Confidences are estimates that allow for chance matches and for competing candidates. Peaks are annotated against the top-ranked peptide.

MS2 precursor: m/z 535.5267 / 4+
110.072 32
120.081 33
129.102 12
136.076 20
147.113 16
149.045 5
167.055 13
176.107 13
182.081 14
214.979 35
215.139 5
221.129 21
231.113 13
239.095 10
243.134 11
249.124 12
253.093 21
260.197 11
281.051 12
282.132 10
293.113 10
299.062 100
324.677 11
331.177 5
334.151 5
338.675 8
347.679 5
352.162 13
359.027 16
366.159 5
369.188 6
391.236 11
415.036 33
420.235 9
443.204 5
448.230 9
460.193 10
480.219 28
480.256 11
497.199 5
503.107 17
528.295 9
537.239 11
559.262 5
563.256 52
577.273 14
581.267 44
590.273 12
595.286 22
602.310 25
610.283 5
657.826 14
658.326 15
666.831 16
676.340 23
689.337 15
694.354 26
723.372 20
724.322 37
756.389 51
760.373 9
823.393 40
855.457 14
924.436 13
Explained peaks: 147.113 y1; 260.197 y2; 391.236 y3; 528.295 y4; 756.389 y6; 855.457 y7; 602.310 y11++; 666.831 y12++; 723.372 y13++; 253.093 b2; 352.162 b3; 480.219 b4; 581.267 b5; 694.354 b6; 347.679 b6++; 129.102 y1-H2O; 657.826 y12-H2O++; 334.151 b3-H2O; 563.256 b5-H2O; 282.132 b5-H2O++; 676.340 b6-H2O; 338.675 b6-H2O++; 215.139 int. TI; 243.134 int. IE; 366.159 int. PMH; 497.199 int. PMHM; 610.283 int. PMHMI; 110.072 immonium H; 658.326 y12-H2O++ isotope
ID: HDVQTIIEGPGHVPMHMIK
Certainty: 50%
Next best: HDVQTLIEGPGHVPMHMIK 50%

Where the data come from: Experimental condition: organism: microbial mat metagenome (Epsilon- and Gammaproteobacteria); material: filamentous microbial biofilm; setting: shallow-water marine gas vent, about 3 m depth; extract: total protein, Laemmli buffer and urea, in-gel trypsin digest; method: label-free nanoLC-MS/MS, C18, Q Exactive HF, data-dependent acquisition. The proteins underwent trypsin digestion.